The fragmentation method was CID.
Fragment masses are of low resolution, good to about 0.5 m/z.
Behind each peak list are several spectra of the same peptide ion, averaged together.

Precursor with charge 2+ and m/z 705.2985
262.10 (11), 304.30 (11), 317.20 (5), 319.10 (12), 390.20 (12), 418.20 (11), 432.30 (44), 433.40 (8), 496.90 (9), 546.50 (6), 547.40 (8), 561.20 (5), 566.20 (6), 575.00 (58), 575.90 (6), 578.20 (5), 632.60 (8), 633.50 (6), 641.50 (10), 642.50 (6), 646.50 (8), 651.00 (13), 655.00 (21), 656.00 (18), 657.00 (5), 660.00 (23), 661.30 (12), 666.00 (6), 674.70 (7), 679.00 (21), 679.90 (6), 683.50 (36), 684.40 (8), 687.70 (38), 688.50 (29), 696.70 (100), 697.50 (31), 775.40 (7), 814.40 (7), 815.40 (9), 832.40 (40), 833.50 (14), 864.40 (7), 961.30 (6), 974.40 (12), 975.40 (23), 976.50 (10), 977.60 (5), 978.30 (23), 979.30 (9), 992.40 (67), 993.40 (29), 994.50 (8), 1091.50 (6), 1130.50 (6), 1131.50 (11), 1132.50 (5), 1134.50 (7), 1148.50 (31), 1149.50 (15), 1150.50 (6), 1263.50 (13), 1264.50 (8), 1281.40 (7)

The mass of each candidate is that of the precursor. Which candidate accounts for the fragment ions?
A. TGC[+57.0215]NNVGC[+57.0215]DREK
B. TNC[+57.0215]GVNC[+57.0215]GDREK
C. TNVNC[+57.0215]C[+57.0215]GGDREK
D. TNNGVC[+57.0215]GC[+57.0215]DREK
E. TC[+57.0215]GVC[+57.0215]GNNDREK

Option E, TC[+57.0215]GVC[+57.0215]GNNDREK.

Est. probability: 99%
Ions assigned: 262.10 b2, 319.10 b3, 390.20 a4, 418.20 b4, 432.30 y3, 433.40 y3 iso1, 496.90 y8^2+, 547.40 y4, 561.20 b5-17, 575.00 y10^2+, 578.20 b5, 655.00 y11^2+, 661.30 y5, 696.70 precursor-18^2+, 775.40 y6, 814.40 y7-18, 815.40 y7-17, 832.40 y7, 833.50 y7 iso1, 961.30 b9-17, 974.40 y8-18, 975.40 y8-17, 976.50 y8-17 iso1, 978.30 b9, 979.30 b9 iso1, 992.40 y8, 993.40 y8 iso1, 1091.50 y9, 1130.50 y10-18, 1131.50 y10-17, 1132.50 y10-17 iso1, 1134.50 b10, 1148.50 y10, 1149.50 y10 iso1, 1263.50 b11, 1264.50 b11 iso1